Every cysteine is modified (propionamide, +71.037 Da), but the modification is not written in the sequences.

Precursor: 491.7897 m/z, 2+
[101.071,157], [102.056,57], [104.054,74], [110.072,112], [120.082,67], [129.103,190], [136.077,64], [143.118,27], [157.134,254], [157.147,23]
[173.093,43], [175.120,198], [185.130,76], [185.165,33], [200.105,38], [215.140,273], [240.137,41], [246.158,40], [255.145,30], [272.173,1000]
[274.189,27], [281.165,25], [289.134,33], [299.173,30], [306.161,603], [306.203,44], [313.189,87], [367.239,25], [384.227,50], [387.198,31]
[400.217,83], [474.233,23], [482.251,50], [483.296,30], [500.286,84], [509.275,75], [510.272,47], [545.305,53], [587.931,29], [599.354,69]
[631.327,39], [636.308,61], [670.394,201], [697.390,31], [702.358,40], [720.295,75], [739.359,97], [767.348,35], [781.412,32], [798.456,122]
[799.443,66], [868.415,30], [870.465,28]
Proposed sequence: ALQAVLDPR
How sure: 0.99
Mods: none | Intensity explained: 48% | Protein: Type-4 uracil-DNA glycosylase (GFC01_14770, A0A6N7IVF1) | Cleavage: one end was not made by the enzyme | Residues whose order the peaks leave open: A1-L2
Matched peaks: 101.071 immonium Q | 157.134 a2 | 175.120 y1 | 185.130 b2 | 200.105 internal QA | 255.145 y2-NH3 | 272.173 y2 | 299.173 internal QAV | 313.189 b3 | 384.227 b4 | 387.198 y3 | 483.296 b5 | 500.286 y4 | 599.354 y5 | 670.394 y6 | 798.456 y7

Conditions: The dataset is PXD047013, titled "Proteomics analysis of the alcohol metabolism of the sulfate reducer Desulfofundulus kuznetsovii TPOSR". Organism: Desulfofundulus sp. TPOSR. Conditions of this sample: strain: TPOSR (DSM 110707); genome: GCF_011393055.1; material: cells; treatment: lactate (20 mM) as electron donor; time: mid-exponential phase. The peptides come from proteins digested with trypsin. The instrument was Orbitrap Exploris 480, and the fragmentation method was HCD.